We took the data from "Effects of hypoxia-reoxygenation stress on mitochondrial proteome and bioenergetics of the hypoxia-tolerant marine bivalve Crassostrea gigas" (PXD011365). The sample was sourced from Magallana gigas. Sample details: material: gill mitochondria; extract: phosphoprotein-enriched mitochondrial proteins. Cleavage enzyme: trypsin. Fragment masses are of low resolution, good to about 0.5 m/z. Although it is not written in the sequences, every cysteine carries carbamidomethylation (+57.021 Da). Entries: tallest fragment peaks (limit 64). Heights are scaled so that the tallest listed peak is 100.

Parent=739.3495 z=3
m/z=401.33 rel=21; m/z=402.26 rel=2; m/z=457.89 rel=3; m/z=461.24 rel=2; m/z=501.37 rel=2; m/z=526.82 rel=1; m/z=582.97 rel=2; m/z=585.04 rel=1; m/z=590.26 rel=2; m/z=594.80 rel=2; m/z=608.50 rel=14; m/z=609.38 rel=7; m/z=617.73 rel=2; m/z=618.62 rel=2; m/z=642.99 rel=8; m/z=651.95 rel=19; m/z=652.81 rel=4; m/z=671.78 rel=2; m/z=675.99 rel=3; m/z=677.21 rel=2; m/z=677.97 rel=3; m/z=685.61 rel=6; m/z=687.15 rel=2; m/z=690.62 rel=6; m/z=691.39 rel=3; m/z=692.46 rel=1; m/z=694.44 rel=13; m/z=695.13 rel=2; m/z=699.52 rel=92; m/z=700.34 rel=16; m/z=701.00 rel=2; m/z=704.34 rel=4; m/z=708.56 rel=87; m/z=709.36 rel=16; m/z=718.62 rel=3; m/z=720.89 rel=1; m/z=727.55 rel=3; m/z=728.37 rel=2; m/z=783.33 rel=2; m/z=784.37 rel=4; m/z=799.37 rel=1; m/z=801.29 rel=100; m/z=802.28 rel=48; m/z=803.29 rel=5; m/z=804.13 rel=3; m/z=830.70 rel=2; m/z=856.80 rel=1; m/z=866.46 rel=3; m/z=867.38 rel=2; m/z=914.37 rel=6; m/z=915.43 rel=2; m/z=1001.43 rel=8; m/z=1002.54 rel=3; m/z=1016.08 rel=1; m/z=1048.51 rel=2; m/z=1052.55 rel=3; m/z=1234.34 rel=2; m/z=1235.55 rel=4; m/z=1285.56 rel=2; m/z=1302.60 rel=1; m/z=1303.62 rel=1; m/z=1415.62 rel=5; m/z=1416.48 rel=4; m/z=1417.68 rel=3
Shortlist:
#1 GEPRPTVEWYSIPNENGDR	90%
Chemical formula: C96H142N28O33
Error: -1.2 ppm
Intensity explained: 75%
Fragment matches:
m/z=401.33 rel=21 assignment=y7^2; m/z=402.26 rel=2 assignment=n/a; m/z=457.89 rel=3 assignment=y8^2; m/z=461.24 rel=2 assignment=n/a; m/z=501.37 rel=2 assignment=n/a; m/z=526.82 rel=1 assignment=n/a; m/z=582.97 rel=2 assignment=y10^2; m/z=585.04 rel=1 assignment=n/a; m/z=590.26 rel=2 assignment=n/a; m/z=594.80 rel=2 assignment=n/a; m/z=608.50 rel=14 assignment=b10^2; m/z=609.38 rel=7 assignment=n/a; m/z=617.73 rel=2 assignment=n/a; m/z=618.62 rel=2 assignment=n/a; m/z=642.99 rel=8 assignment=n/a; m/z=651.95 rel=19 assignment=b11^2; m/z=652.81 rel=4 assignment=n/a; m/z=671.78 rel=2 assignment=n/a; m/z=675.99 rel=3 assignment=y11^2; m/z=677.21 rel=2 assignment=n/a; m/z=677.97 rel=3 assignment=n/a; m/z=685.61 rel=6 assignment=n/a; m/z=687.15 rel=2 assignment=n/a; m/z=690.62 rel=6 assignment=n/a; m/z=691.39 rel=3 assignment=n/a; m/z=692.46 rel=1 assignment=n/a; m/z=694.44 rel=13 assignment=n/a; m/z=695.13 rel=2 assignment=n/a; m/z=699.52 rel=92 assignment=b12-H2O^2; m/z=700.34 rel=16 assignment=n/a; m/z=701.00 rel=2 assignment=n/a; m/z=704.34 rel=4 assignment=y6; m/z=708.56 rel=87 assignment=b12^2; m/z=709.36 rel=16 assignment=n/a; m/z=718.62 rel=3 assignment=n/a; m/z=720.89 rel=1 assignment=n/a; m/z=727.55 rel=3 assignment=n/a; m/z=728.37 rel=2 assignment=n/a; m/z=783.33 rel=2 assignment=n/a; m/z=784.37 rel=4 assignment=y7-NH3; m/z=799.37 rel=1 assignment=n/a; m/z=801.29 rel=100 assignment=y7; m/z=802.28 rel=48 assignment=y7 M+1; m/z=803.29 rel=5 assignment=n/a; m/z=804.13 rel=3 assignment=n/a; m/z=830.70 rel=2 assignment=n/a; m/z=856.80 rel=1 assignment=n/a; m/z=866.46 rel=3 assignment=b8; m/z=867.38 rel=2 assignment=b8 M+1; m/z=914.37 rel=6 assignment=y8; m/z=915.43 rel=2 assignment=y8 M+1; m/z=1001.43 rel=8 assignment=y9; m/z=1002.54 rel=3 assignment=y9 M+1; m/z=1016.08 rel=1 assignment=n/a; m/z=1048.51 rel=2 assignment=n/a; m/z=1052.55 rel=3 assignment=b9; m/z=1234.34 rel=2 assignment=n/a; m/z=1235.55 rel=4 assignment=n/a; m/z=1285.56 rel=2 assignment=n/a; m/z=1302.60 rel=1 assignment=b11; m/z=1303.62 rel=1 assignment=b11 M+1; m/z=1415.62 rel=5 assignment=b12; m/z=1416.48 rel=4 assignment=b12 M+1; m/z=1417.68 rel=3 assignment=n/a